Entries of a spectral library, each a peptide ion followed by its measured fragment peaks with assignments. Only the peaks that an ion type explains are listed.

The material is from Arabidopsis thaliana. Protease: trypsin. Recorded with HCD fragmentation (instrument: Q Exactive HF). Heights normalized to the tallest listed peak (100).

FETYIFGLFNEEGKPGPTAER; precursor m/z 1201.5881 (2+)
[120.081]=4 <F immonium>
[175.119]=12 <y1>
[249.123]=4 <a2>
[265.118]=4 <internal-TY>
[277.118]=15 <b2>
[360.153]=13 <b3-H2O>
[378.161]=16 <b3>
[513.231]=3 <a4>
[523.218]=17 <b4-H2O>
[541.229]=13 <b4>
[573.303]=9 <y5>
[626.318]=8 <a5>
[630.321]=3 <y6>
[636.302]=5 <b5-H2O>
[654.312]=10 <b5>
[727.374]=100 <y7>
[783.364]=3 <b6-H2O>
[801.393]=5 <b6>
[840.386]=3 <b7-H2O>
[855.455]=3 <y8>
[858.397]=5 <b7>
[874.936]=10 <y16(2+)>
[875.435]=12 <y16(2+) 13C>
[912.487]=18 <y9>
[953.482]=4 <b8-H2O>
[971.497]=3 <b8>
[1041.530]=10 <y10>
[1063.527]=4 <y19(2+)>
[1118.537]=3 <b9>
[1170.575]=4 <y11>
[1193.089]=8 <precursor-NH3(2+)>
[1284.614]=14 <y12>
[1431.689]=22 <y13>
[1601.778]=21 <y15>
[1675.791]=4 <b14>
[1748.880]=24 <y16>
Assignment confidence: 0.99

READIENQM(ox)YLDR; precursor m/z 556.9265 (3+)
[101.071]=5 <Q immonium>
[102.056]=21 <E immonium>
[136.076]=55 <Y immonium>
[175.119]=38 <y1>
[243.108]=5 <internal-NQ>
[290.145]=21 <y2>
[357.176]=5 <internal-IEN>
[403.231]=40 <y3>
[472.215]=100 <b4>
[535.591]=8 <precursor-CH4SO(3+)>
[566.296]=75 <y4>
[585.300]=58 <b5>
[649.332]=21 <y5-CH4SO>
[713.329]=20 <y5>
[714.337]=58 <b6>
[777.388]=7 <y6-CH4SO>
[828.388]=8 <b7>
[939.411]=7 <b8-NH3>
[956.437]=6 <b8>
Assignment confidence: 0.99

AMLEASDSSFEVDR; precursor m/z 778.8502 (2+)
[102.055]=5 <E immonium>
[120.082]=5 <F immonium>
[175.090]=48 <a2>
[175.119]=33 <y1>
[203.065]=6 <internal-SD>
[203.085]=100 <b2>
[215.139]=40 <internal-LE-CO>
[243.134]=57 <internal-LE>
[245.133]=6 <internal-ML>
[290.146]=18 <y2>
[314.171]=21 <internal-LEA>
[316.169]=38 <b3>
[374.176]=6 <internal-MLE>
[389.210]=14 <y3>
[445.213]=25 <b4>
[516.247]=6 <b5>
[518.256]=17 <y4>
[665.322]=16 <y5>
[752.355]=14 <y6>
[839.389]=32 <y7>
[954.412]=31 <y8>
[1041.451]=80 <y9>
[1112.484]=77 <y10>
[1241.522]=44 <y11>
[1354.607]=19 <y12>
Assignment confidence: 0.99

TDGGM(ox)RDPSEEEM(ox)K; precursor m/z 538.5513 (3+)
[129.102]=35 <y1-H2O>
[145.062]=7 <internal-DG-CO>
[147.113]=13 <y1>
[173.056]=11 <internal-DG>
[189.086]=63 <a2>
[217.082]=74 <b2>
[230.151]=10 <y2-CH4SO>
[256.095]=6 <b3-H2O>
[294.149]=33 <y2>
[366.141]=10 <b7-H2O(2+)>
[405.184]=8 <y3-H2O>
[423.195]=9 <y3>
[433.185]=8 <y7(2+)>
[552.237]=11 <y4>
[667.286]=100 <y12-CH4SO(2+)>
[681.280]=12 <y5>
[699.286]=78 <y12(2+)>
[724.804]=37 <y13-CH4SO(2+)>
[731.279]=7 <b7-H2O>
[756.802]=26 <y13(2+)>
[768.312]=7 <y6>
[801.358]=11 <y7-CH4SO>
[865.359]=14 <y7>
Assignment confidence: 0.99

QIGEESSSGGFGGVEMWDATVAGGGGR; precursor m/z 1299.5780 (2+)
[175.119]=8 <y1>
[187.071]=13 <internal-GE>
[214.155]=11 <a2>
[316.115]=13 <internal-GEE>
[346.182]=11 <y4>
[403.205]=71 <y5>
[410.203]=6 <b4-H2O>
[411.188]=11 <b4-NH3>
[474.243]=100 <y6>
[540.233]=28 <b5-NH3>
[573.309]=34 <y7>
[674.362]=13 <y8>
[745.395]=27 <y9>
[860.432]=37 <y10>
[1046.491]=41 <y11>
[1177.533]=23 <y12>
[1290.568]=37 <precursor-H2O(2+)>
[1306.587]=45 <y13>
[1519.694]=32 <y16>
[1780.801]=9 <y19>
[1867.822]=9 <y20>
Assignment confidence: 0.99